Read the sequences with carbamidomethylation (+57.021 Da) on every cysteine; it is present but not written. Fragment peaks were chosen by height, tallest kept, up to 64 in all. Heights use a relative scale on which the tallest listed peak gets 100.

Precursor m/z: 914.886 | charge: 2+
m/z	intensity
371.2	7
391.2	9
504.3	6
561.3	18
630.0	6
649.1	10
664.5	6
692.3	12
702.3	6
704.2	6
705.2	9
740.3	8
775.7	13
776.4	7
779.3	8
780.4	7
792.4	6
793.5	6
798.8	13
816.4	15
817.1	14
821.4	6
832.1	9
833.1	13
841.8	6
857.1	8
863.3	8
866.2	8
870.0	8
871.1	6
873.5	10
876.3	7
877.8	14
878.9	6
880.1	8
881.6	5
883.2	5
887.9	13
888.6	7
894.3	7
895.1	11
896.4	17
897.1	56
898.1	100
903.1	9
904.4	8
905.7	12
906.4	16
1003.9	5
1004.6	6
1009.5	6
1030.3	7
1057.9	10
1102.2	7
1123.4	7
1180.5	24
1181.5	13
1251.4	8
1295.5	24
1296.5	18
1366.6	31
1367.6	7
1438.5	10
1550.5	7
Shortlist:
- YDALADGDDNSMGLESR [99%]
PTMs: none; Formula: C73H113N21O32S; Share of listed intensity explained: 31%; Bond coverage: 11 of 16; Neutral mass: 1827.757 Da; Residues whose order the peaks leave open: Y1-A3, D9-N10, E15-R17
Annotated peaks: y3 (391.2); y4 (504.3); y5 (561.3); y6 (692.3); y7 (779.3); y10 (1123.4); y11 (1180.5); y12 (1295.5); y13 (1366.6); y14++ (740.3); b6 (649.1); b8 (821.4); b14 (1438.5); b12-NH3 (1251.4); b15-NH3 (1550.5); precursor-H2O++ (905.7); y11 isotope (1181.5); y12 isotope (1296.5); y13 isotope (1367.6)

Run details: Protein cleavage by trypsin. Fragmentation technique: CID. Expect fragment mass errors of up to 0.5 m/z.